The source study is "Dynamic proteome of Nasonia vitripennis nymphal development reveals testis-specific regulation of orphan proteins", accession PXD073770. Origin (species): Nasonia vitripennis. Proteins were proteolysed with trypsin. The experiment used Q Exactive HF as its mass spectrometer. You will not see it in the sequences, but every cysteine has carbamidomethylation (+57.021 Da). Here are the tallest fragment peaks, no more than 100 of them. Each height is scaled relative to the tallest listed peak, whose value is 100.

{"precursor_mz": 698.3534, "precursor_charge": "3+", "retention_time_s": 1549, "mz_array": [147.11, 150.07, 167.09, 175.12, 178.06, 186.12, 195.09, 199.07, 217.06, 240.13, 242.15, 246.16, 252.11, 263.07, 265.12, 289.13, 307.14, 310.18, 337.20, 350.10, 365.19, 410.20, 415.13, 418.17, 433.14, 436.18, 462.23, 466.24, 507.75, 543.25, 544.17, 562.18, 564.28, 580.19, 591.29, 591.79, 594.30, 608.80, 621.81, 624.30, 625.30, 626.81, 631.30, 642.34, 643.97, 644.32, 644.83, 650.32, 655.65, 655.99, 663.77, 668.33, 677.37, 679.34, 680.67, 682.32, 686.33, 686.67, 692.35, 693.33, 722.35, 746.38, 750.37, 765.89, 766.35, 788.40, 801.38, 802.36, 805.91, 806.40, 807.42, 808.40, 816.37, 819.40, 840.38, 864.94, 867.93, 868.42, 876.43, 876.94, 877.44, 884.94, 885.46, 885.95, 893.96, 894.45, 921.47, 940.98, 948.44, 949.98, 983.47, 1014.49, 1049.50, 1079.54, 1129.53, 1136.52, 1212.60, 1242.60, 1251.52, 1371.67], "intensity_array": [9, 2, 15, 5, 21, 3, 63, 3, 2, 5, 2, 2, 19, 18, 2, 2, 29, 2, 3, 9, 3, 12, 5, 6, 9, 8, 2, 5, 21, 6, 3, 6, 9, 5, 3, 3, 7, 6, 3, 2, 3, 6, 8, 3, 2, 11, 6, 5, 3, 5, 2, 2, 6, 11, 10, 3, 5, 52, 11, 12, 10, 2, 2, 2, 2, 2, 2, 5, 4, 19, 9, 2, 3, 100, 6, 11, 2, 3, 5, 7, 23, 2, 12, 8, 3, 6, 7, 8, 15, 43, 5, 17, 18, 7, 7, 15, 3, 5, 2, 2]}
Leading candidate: GHGLTQKELDHALEKECK, probability 99%
Theoretical neutral mass: 2092.0371 Da
Matched intensity: 47%
Backbone bonds with an ion: 17 of 17
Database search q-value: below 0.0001
What each peak is:
m/z 147.11: y1
m/z 167.09: a2
m/z 195.09: b2
m/z 252.11: b3
m/z 289.13: y2-H2O
m/z 307.14: y2
m/z 337.20: a4
m/z 365.19: b4
m/z 418.17: y3-H2O
m/z 436.18: y3
m/z 466.24: b5
m/z 507.75: y8++
m/z 564.28: y4
m/z 594.30: b6
m/z 608.80: b11++
m/z 621.81: y10++
m/z 644.32: b12++
m/z 679.34: y17+++
m/z 686.33: y11++
m/z 692.35: precursor-H2O+++
m/z 693.33: y5
m/z 750.37: y12++
m/z 788.40: y6-H2O
m/z 805.91: y13-NH3++
m/z 806.40: y6
m/z 864.94: y14++
m/z 877.44: y7
m/z 884.94: b16-H2O++
m/z 885.46: b16-NH3++
m/z 893.96: b16++
m/z 921.47: y15++
m/z 940.98: y16-H2O++
m/z 949.98: y16++
m/z 1014.49: y8
m/z 1079.54: b10
m/z 1129.53: y9
m/z 1242.60: y10
m/z 1371.67: y11